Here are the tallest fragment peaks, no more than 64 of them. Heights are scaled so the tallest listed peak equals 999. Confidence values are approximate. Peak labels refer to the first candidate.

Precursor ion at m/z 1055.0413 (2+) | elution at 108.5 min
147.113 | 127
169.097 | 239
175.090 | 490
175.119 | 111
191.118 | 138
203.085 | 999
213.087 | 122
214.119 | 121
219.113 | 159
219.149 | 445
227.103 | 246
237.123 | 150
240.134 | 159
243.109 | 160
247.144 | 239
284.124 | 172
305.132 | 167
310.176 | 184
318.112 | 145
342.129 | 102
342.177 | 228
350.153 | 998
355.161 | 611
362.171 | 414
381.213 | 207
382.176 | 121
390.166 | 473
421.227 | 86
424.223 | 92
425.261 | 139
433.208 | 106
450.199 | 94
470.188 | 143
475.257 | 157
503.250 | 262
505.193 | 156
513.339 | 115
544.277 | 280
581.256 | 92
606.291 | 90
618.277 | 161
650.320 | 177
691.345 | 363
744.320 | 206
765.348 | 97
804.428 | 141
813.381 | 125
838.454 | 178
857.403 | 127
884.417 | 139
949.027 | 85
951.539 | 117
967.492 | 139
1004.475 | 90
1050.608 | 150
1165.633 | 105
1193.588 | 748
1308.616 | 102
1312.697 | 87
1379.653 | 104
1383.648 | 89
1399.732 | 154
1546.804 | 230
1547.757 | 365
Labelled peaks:
| m/z | ion |
|---|---|
| 1546.804 | y13 |
| 838.454 | y7 |
| 1399.732 | y12 |
| 237.123 | a2 |
| 1050.608 | y9 |
| 425.261 | y3 |
| 951.539 | y8 |
| 175.119 | y1 |
| 1165.633 | y10 |
| 450.199 | b4 |
| 1312.697 | y11 |
Assignment: TYQGIFSFDVLGLQDIHR (prob. 90%)
Modifications: none
Theoretical neutral mass: 2108.0691 Da
Mass error: -0.5 ppm
Bond coverage: 10 of 17
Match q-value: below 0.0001
Order not shown by the fragments: T1-G4, G12-D15, I16-H17

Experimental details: Species of origin: Staphylococcus aureus. Recorded for this sample: strain: SA191REV (sequence type 239); material: cells; medium: LB. Enzyme used for proteolysis: trypsin. Recorded on Q Exactive HF.